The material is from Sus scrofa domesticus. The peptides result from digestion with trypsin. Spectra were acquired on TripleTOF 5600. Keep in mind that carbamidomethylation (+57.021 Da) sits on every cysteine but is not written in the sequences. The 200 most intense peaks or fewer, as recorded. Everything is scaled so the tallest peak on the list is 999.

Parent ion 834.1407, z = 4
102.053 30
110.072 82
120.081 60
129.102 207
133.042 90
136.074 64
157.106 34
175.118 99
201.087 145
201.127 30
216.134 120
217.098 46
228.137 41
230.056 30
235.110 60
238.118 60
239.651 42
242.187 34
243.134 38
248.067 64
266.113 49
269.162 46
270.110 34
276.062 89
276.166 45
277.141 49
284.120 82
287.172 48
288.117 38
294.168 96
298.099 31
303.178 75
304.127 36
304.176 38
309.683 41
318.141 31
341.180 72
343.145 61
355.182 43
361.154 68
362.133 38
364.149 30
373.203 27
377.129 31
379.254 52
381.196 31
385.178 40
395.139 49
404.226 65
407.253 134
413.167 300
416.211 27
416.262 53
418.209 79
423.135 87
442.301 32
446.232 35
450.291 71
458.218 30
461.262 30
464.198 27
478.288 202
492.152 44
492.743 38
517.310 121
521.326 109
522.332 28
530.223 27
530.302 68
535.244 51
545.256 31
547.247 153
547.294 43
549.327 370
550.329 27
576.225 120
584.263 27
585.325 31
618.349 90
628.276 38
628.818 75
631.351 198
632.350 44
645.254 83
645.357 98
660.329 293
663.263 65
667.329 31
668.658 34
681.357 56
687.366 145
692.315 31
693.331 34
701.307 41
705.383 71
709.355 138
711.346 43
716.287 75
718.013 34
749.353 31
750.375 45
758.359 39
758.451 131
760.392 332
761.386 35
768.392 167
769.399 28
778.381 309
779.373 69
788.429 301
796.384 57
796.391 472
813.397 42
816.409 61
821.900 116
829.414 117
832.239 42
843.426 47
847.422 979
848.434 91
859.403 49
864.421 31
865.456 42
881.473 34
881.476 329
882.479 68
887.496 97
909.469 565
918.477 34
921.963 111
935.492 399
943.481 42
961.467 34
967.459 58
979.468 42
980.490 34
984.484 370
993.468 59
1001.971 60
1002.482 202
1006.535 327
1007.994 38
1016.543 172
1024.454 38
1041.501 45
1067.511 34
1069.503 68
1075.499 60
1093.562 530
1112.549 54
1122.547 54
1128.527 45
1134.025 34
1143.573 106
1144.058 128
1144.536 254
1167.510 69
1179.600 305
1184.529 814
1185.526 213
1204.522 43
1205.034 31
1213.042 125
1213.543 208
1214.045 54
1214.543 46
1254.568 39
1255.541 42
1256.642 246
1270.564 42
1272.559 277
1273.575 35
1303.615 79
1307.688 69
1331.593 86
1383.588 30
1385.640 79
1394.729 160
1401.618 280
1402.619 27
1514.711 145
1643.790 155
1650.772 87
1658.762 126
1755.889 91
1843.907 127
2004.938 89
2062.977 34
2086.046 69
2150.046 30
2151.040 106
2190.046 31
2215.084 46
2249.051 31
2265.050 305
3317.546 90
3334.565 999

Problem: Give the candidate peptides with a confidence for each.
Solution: RHLAACSLCDFCSLKLEQCHSETNLQR
Estimated probability: 0.99

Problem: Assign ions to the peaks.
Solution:
H immonium	110.072
F immonium	120.081
C(cam) immonium	133.042
y1	175.118
b4^2	239.651
internal LK	242.187
internal LE	243.134
b2-NH3	277.141
b2	294.168
internal CH	298.099
y2	303.178
internal CSL-H2O	343.145
b6^2	355.182
internal CSL	361.154
internal FCS-H2O	377.129
a3	379.254
internal FCS	395.139
b3	407.253
y3	416.262
internal CDF	423.135
internal SLKL	442.301
b8-H2O^2	446.232
a4	450.291
b4-NH3	461.262
b4	478.288
y8^2	492.743
a5	521.326
a5 13C	522.332
y4	530.302
b5	549.327
b5 13C	550.329
b10-NH3^2	584.263
y10-NH3^2	628.276
y5	631.351
y5 13C	632.350
a6	681.357
y11-H2O^2	692.315
y11^2	701.307
b6	709.355
y12-NH3^2	749.353
y6	760.392
a7	768.392
a7 13C	769.399
b7-H2O	778.381
b7-NH3	779.373
b7	796.391
y13-NH3^2	813.397
y13^2	821.900
y7-H2O	829.414
y7	847.422
a8	881.476
a8 13C	882.479
b8	909.469
y15^2	921.963
y8-NH3	967.459
y8	984.484
y16-NH3^2	993.468
y16^2	1001.971
a9	1041.501
b9	1069.503
y17^2	1075.499
y9	1144.536
b10-NH3	1167.510
b10	1184.529
b10 13C	1185.526
y19-NH3^2	1204.522
y19-NH3^2 13C	1205.034
y19^2	1213.042
y19^2 13C	1213.543
y19^2 13C2	1214.045
y19^2 13C3	1214.543
y10-H2O	1254.568
y10-NH3	1255.541
y10	1272.559
b11	1331.593
y11-H2O	1383.588
y11	1401.618
y11 13C	1402.619
y12	1514.711
y14	1755.889
y17	2150.046
b18	2190.046
y18	2265.050

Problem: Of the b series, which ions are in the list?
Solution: b2, b3, b4, b5, b6, b7, b8, b9, b10, b11 and b18.